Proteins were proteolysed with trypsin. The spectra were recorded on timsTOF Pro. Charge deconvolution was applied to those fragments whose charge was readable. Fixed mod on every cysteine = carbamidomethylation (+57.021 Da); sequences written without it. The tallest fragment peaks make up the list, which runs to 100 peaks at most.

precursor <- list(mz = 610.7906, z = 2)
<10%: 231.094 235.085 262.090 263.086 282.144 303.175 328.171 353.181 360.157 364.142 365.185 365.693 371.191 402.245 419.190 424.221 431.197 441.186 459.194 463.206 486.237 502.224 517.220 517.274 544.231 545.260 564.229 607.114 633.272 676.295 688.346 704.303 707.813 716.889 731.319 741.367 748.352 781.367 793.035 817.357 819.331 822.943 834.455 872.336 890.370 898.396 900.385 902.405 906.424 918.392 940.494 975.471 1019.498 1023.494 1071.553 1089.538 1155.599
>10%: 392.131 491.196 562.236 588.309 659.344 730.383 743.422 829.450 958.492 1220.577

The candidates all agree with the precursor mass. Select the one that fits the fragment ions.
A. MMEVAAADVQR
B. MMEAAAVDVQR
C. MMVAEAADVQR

A, namely MMEVAAADVQR. b and y ions with a match: 18 for A, 11 for B and 13 for C.

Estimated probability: 99%
Annotated peaks: y2 at 303.175 | y3 at 402.245 | y4 at 517.274 | y5 at 588.309 | y6 at 659.344 | y7 at 730.383 | y7(2+) at 365.693 | y8 at 829.450 | y9 at 958.492 | y10 at 1089.538 | b2 at 263.086 | b3 at 392.131 | b4 at 491.196 | b5 at 562.236 | b6 at 633.272 | b7 at 704.303 | b8 at 819.331 | b9 at 918.392 | y9-18 at 940.494 | b5-18 at 544.231 | b9-18 at 900.385 | a3 at 364.142 | a4 at 463.206 | precursor at 1220.577 | int. MEV at 360.157 | int. EVAA at 371.191 | int. MEVA at 431.197